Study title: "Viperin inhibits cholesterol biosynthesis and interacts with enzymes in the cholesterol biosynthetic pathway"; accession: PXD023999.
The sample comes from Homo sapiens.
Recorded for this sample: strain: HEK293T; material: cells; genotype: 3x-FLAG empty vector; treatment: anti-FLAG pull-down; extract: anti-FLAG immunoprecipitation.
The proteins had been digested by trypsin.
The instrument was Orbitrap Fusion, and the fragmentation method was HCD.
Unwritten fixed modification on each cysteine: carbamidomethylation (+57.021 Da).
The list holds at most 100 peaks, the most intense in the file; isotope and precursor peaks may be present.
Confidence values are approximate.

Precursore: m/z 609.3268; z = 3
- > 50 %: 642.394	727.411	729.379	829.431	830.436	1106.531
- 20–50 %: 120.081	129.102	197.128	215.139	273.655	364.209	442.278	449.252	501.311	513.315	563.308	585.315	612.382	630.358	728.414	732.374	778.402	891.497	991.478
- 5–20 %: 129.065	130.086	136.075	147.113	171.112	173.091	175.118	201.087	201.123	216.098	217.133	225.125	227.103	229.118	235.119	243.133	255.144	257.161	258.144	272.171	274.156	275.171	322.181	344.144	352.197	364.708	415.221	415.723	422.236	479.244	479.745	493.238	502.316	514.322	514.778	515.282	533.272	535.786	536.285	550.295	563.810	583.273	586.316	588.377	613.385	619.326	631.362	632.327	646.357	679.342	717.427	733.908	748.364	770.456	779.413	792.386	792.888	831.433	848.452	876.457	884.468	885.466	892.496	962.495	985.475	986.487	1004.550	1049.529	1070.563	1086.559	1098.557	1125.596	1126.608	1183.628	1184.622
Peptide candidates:
- HTLPPPPSGLPFNAQPR: secure
PTMs: none; Calculated monoisotopic mass: 1824.9635 Da; Intensity explained: 31%; Backbone bonds with an ion: 11 of 16; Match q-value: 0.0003; From protein: U2 snRNP-associated SURP motif-containing protein (U2SURP, O15042); Taxon: Homo sapiens
Fragment assignments:
  120.08 imm F
  175.12 y1
  225.13 b4(2+)
  255.14 y2-NH3
  258.14 internal SGL
  272.17 y2
  273.66 b5(2+)
  274.16 b5(2+) isotope
  322.18 b6(2+)
  352.20 b3
  415.22 y7(2+)
  415.72 y7(2+) isotope
  449.25 b4
  533.27 internal PPPPSG
  585.32 y5
  586.32 y5 isotope
  632.33 y12-NH3(2+)
  729.38 y14-NH3(2+)
  732.37 y6
  829.43 y7
  830.44 y7 isotope
  831.43 y7 2nd isotope
  884.47 b9
  885.47 b9 isotope
  1086.56 y10
  1183.63 y11
  1184.62 y11 isotope